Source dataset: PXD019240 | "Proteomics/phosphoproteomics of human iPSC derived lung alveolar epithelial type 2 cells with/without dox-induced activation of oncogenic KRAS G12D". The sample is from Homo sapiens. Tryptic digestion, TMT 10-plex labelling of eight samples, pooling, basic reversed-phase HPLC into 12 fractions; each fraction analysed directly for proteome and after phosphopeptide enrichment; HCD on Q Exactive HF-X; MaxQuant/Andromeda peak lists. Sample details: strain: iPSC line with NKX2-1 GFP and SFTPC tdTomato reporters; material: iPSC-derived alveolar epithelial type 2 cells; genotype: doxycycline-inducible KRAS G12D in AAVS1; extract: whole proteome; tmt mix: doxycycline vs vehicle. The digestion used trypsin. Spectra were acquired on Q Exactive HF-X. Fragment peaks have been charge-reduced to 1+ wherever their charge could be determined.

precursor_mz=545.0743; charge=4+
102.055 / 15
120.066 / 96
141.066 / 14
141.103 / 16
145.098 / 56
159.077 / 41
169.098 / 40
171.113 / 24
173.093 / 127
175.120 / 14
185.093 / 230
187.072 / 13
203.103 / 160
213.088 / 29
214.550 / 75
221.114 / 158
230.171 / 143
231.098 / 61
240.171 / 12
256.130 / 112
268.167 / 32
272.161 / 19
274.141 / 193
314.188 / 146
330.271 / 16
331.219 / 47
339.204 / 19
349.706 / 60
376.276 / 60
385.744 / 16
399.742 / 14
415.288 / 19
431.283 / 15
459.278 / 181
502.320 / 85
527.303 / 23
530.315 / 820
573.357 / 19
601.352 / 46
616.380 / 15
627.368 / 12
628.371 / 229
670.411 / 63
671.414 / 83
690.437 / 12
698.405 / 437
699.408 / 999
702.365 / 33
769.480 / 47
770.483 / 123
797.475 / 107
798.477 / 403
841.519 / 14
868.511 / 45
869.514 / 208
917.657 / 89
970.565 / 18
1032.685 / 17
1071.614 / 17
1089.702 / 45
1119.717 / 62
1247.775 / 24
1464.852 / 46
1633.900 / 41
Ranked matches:
  ADGK(tmt)ISEQSDAK(tmt)LK(tmt) - high
Elemental formula: C86[13C]12H168N21[15N]3O30 | Error: +0.4 ppm | Matched intensity: 8% | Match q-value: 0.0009 | Protein match: ATP synthase F(1) complex subunit alpha, mitochondrial (ATP5F1A, P25705) | Position in protein: 528-541 | Measured neutral mass: 2176.268 Da | Stretches of unproven order: A1-D2, G3-K4, I5-E7, A11-L13
Assigned peaks: 102.06 [Imm-E], 159.08 [a2], 187.07 [b2], 230.17 [cleaved tag], 376.28 [y1], 573.36 [a4], 601.35 [b4], 917.66 [y4], 1032.69 [y5], 1119.72 [y6], 1247.78 [y7]